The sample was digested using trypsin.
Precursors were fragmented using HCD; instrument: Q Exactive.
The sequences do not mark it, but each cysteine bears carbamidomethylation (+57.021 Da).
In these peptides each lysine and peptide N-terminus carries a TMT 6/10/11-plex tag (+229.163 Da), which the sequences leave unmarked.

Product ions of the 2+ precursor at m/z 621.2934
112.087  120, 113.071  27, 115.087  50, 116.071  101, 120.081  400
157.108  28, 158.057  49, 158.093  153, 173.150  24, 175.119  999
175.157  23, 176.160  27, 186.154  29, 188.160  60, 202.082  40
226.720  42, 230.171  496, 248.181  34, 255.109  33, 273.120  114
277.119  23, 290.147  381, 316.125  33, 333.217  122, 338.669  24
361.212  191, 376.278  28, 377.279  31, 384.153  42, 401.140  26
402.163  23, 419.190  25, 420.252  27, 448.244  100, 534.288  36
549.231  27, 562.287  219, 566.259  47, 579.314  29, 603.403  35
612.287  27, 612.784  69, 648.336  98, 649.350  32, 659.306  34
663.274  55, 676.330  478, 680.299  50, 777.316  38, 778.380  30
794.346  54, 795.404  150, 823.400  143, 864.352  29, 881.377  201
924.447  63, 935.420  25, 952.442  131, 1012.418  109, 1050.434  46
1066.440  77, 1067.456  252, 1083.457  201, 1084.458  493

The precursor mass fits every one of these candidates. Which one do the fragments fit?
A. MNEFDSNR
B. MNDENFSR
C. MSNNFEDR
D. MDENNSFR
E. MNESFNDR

The peptide is MSNNFEDR (C). b and y ions matched: 4 for A, 4 for B, 13 for C, 4 for D and 6 for E.

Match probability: 0.90
Ion assignments: 112.087 imm R-NH3, 120.081 imm F, 157.108 y1-H2O, 158.093 y1-NH3, 175.119 y1, 202.082 int(SN), 230.171 tag ion, 273.120 y2-NH3, 277.119 int(FE), 290.147 y2, 316.125 int(SNN), 333.217 a1, 361.212 b1, 402.163 y3-NH3, 419.190 y3, 420.252 a2, 448.244 b2, 534.288 a3, 549.231 y4-NH3, 562.287 b3, 566.259 y4, 612.287 precursor-H2O 2+, 612.784 precursor-NH3 2+, 648.336 a4, 649.350 a4 iso1, 659.306 b4-NH3, 663.274 y5-NH3, 676.330 b4, 680.299 y5, 777.316 y6-NH3, 794.346 y6, 795.404 a5, 823.400 b5, 864.352 y7-NH3, 881.377 y7, 924.447 a6, 935.420 b6-NH3, 952.442 b6, 1050.434 b7-NH3